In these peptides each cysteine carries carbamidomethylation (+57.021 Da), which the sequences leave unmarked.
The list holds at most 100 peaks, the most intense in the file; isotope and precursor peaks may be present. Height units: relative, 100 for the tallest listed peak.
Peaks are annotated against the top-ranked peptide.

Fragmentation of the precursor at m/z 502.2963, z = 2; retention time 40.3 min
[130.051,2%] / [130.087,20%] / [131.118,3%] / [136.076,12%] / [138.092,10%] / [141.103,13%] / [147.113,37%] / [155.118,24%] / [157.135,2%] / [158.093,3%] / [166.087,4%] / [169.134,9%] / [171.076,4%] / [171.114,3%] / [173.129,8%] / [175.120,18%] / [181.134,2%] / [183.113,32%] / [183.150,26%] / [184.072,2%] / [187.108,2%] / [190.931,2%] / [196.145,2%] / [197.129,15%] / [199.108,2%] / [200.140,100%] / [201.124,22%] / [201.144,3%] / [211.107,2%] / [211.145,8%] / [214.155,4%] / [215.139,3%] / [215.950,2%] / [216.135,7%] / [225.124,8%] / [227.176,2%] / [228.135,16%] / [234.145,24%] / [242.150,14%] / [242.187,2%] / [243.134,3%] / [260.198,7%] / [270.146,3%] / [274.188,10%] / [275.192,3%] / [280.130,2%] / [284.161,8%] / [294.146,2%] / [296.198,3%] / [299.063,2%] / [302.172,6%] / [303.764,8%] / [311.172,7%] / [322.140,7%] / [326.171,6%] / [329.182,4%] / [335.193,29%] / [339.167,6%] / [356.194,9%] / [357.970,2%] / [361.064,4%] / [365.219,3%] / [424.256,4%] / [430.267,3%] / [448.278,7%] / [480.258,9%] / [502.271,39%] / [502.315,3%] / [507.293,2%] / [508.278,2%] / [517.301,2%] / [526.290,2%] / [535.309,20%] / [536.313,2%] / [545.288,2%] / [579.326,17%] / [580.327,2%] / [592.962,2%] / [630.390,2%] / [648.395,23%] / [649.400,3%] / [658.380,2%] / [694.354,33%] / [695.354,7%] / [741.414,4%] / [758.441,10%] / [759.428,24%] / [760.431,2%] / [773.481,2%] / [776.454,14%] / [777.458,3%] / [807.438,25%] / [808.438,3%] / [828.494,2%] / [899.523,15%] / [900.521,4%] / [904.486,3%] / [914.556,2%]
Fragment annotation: 147.113 is y1 +K | 234.145 is y2 +S | 335.193 is y3 +T | 448.278 is y4 +L | 535.309 is y5 +S | 648.395 is y6 +L | 776.454 is y7 +Q | 228.135 is b2 +NL | 356.194 is b3 +Q | 130.087 is y1-NH3 | 216.135 is y2-H2O | 430.267 is y4-H2O | 517.301 is y5-H2O | 630.390 is y6-H2O | 758.441 is y7-H2O | 759.428 is y7-NH3 | 211.107 is b2-NH3 | 339.167 is b3-NH3 | 200.140 is a2 | 173.129 is int(LS-CO) | 183.113 is int(LS-H2O) | 197.129 is int(LT-H2O) | 201.124 is int(LS) | 214.155 is int(LQ-CO) | 215.139 is int(LT) | 242.150 is int(LQ) | 284.161 is int(SLT-H2O) | 302.172 is int(SLT) | 311.172 is int(QLS-H2O) | 329.182 is int(QLS) | 201.144 is a2 isotope | 536.313 is y5 isotope | 649.400 is y6 isotope | 760.431 is y7-NH3 isotope | 777.458 is y7 isotope
Sequence: NLQLSLTSK (confidence 0.99)
Modified residues: none
Formula: C43H78N12O15
Monoisotopic mass: 1002.5710 Da
Mass error: +7.1 ppm
Intensity explained: 54%
Bond coverage: 7 of 8
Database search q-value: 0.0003
From protein: Collagen alpha-3(VI) chain (COL6A3, A0A5F5PTP6)
Protein positions: 2581-2589
Species: Equus caballus
Observed mass: 1002.578 Da

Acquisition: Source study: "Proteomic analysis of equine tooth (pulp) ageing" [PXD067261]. Biological source: Equus caballus. The sample: material: dental pulp of cheek tooth; extract: guanidine hydrochloride extract. The protease used was trypsin. Instrument: Q Exactive HF.